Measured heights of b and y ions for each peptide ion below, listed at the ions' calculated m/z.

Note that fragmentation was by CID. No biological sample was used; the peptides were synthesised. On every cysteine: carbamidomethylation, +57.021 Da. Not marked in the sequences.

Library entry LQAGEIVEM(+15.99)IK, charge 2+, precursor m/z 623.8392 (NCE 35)
242.15 250 b2
260.20 10 y2
313.19 100 b3
370.21 10 b4
407.23 70 y3
499.25 80 b5
536.27 160 y4
567.30 90 y10^2
612.34 90 b6
635.34 230 y5
711.40 70 b7
748.43 250 y6
840.45 40 b8
877.47 70 y7
934.49 320 y8
987.48 40 b9
1005.53 999 y9
1100.57 80 b10

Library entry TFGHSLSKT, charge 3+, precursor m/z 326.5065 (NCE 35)
120.07 48 y1
222.11 72 b4^2
248.16 108 y2
249.12 265 b2
268.16 60 y5^2
306.14 96 b3
335.19 36 y3
336.69 12 y6^2
365.20 999 y7^2
365.68 361 b7^2
429.73 156 b8^2
438.73 470 y8^2
443.20 24 b4
535.31 24 y5

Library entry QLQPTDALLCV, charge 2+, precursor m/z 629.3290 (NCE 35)
242.15 30 b2
278.12 559 y2
370.21 280 b3
391.20 360 y3
467.26 10 b4
504.29 140 y4
568.31 70 b5
575.32 150 y5
683.34 80 b6
690.35 80 y6
754.37 160 b7
867.46 579 b8
888.45 390 y8
980.54 999 b9
1140.57 30 b10

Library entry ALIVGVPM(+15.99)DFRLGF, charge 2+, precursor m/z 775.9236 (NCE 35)
298.21 50 b3
336.19 10 y3
397.28 40 b4
451.22 30 y7^2
454.30 120 b5
492.29 60 y4
499.74 50 y8^2
553.37 360 b6
608.33 20 b11^2
627.32 160 y11^2
639.36 40 y5
650.42 20 b7
664.87 60 b12^2
683.86 80 y12^2
693.38 90 b13^2
740.41 30 y13^2
754.39 140 y6
912.49 20 b9
998.48 999 y8
1059.55 40 b10
1097.54 80 y9
1154.57 240 y10
1215.66 40 b11
1253.63 40 y11

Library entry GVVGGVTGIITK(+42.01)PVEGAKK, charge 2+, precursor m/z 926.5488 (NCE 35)
313.19 30 b4
346.24 10 y3
370.21 30 b5
403.27 70 y4
469.28 50 b6
500.30 10 y9^2
532.31 100 y5
562.84 10 b12^2
570.32 60 b7
611.36 10 b13^2
613.38 20 y11^2
627.35 40 b8
631.38 20 y6
641.89 30 y12^2
660.90 10 b14^2
692.41 120 y13^2
728.43 999 y7
740.43 150 b9
741.95 80 y14^2
753.93 50 b16^2
770.46 60 y15^2
789.45 20 b17^2
798.97 250 y16^2
848.50 230 y17^2
853.51 220 b10
898.54 450 y8
954.56 80 b11
999.58 659 y9
1112.67 729 y10
1124.67 280 b12
1225.75 200 y11
1282.77 549 y12
1320.79 50 b14
1383.82 529 y13
1449.83 60 b15
1482.89 40 y14
1539.91 50 y15
1577.89 40 b17
1596.93 40 y16
1705.98 20 b18

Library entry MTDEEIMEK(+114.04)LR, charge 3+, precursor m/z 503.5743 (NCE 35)
175.12 50 y1
233.10 100 b2
265.67 30 y3^2
288.20 180 y2
330.20 60 y4^2
348.12 20 b3
395.72 430 y5^2
452.26 80 y6^2
477.16 40 b4
516.78 30 y7^2
530.34 250 y3
581.30 100 y8^2
606.21 140 b5
611.26 30 b9^2
638.81 639 y9^2
659.38 440 y4
667.80 10 b10^2
689.34 999 y10^2
719.29 240 b6
790.42 230 y5
850.33 40 b7
903.51 30 y6

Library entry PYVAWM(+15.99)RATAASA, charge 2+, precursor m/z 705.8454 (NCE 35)
248.12 30 y3
261.12 80 b2
319.16 20 y4
360.19 140 b3
420.21 20 y5
431.23 230 b4
460.73 40 b7^2
490.73 20 y9^2
491.25 10 y6
496.24 30 b8^2
546.77 210 b9^2
575.79 40 y11^2
582.29 759 b10^2
617.31 999 b5
647.35 170 y7
657.32 30 y12^2
661.32 519 b12^2
764.34 20 b6
920.44 30 b7
980.46 669 y9
991.48 90 b8
1092.53 150 b9
1150.57 10 y11
1163.57 340 b10
1234.60 190 b11